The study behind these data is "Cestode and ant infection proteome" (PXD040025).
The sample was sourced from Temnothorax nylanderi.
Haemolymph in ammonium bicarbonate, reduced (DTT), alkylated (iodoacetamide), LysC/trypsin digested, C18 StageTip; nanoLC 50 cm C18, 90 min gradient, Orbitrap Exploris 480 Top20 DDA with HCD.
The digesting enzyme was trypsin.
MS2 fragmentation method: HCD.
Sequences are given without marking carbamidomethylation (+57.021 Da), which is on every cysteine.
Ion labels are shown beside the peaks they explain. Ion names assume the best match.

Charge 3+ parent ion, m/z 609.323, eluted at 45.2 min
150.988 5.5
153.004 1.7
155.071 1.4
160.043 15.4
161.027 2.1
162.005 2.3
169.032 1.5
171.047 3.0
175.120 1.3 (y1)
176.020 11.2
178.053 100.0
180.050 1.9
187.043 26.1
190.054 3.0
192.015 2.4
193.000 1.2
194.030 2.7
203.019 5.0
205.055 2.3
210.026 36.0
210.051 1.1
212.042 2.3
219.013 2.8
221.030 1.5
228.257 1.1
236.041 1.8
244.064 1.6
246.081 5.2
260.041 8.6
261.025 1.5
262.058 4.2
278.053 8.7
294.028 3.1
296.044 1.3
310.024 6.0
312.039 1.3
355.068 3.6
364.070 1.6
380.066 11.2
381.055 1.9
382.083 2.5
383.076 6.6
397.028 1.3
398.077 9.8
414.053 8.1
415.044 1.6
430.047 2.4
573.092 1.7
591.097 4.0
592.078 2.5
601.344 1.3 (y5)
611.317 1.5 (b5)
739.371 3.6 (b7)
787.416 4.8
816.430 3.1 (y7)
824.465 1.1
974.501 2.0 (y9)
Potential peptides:
* RVEPEAGLSASQQNLAR, 90%
PTMs: none
Formula: C75H128N26O27
Calculated mass: 1824.9442 Da
Intensity explained: 4%
Neutral mass: 1824.947 Da
Order not fixed by the main ion series: R1-E5, A6-G7, S9-A10, S11-Q12, Q13-A16